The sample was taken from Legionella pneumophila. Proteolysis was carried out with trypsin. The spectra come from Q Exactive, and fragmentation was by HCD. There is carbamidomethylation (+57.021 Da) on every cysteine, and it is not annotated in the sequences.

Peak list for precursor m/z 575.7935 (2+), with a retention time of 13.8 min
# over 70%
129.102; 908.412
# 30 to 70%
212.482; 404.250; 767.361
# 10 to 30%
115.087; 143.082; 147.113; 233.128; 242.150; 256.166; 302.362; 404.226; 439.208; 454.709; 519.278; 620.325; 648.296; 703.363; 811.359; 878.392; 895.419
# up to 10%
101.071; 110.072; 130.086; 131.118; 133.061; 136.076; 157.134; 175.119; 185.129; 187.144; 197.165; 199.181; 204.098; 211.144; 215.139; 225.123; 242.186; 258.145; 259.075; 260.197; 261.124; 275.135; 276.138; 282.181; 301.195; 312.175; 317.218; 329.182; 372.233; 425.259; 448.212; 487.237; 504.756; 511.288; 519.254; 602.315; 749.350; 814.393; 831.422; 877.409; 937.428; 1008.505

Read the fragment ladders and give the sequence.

The neutral mass calculated from the precursor m/z 575.7935 and charge 2+ is 1149.572 Da.

We read the y series from the C-terminus, starting from water plus a proton (19.018):
y1 147.113: +128.095 = K
y2 260.197: +113.084 = L/I
y3 317.218: +57.021 = G
y4 404.250: +87.032 = S
y5 519.278: +115.028 = tentatively D
y6 620.325: +101.047 = T
y7 767.361: +147.036 = M(+15.99)
y8 895.419: +128.058 = Q
y9 1008.505: +113.086 = L/I
From the final y ion to the full peptide (MH+): 142.07 = tentatively A + A

b series, reading in from the N-terminus, initial value a proton (1.007):
b2 143.082: +142.075 = tentatively A + A
b3 256.166: +113.084 = L/I

Putting the steps together: [gap 142.075]LQM[Oxidation]T[gap 115.028]SGLK. This is not a full sequence. L stands for leucine or isoleucine, which have the same mass.

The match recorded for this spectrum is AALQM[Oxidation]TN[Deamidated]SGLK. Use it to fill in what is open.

AA weighs 142.074, for the gap of 142.075.
N[Deamidated] weighs 115.027, for the gap of 115.028.
Total: 1149.570 Da calculated, 1149.572 Da from the precursor.

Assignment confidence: very strong
Peak identities:
147.113,y1
260.197,y2
317.218,y3
404.250,y4
519.278,y5
620.325,y6
767.361,y7
895.419,y8
448.212,y8++
1008.505,y9
504.756,y9++
143.082,b2
256.166,b3
129.102,y1-H2O
130.086,y1-NH3
242.186,y2-H2O
602.315,y6-H2O
703.363,y7-CH4SO
749.350,y7-H2O
831.422,y8-CH4SO
877.409,y8-H2O
878.392,y8-NH3
439.208,y8-H2O++
115.087,a2
258.145,internal SGL
101.071,immonium Q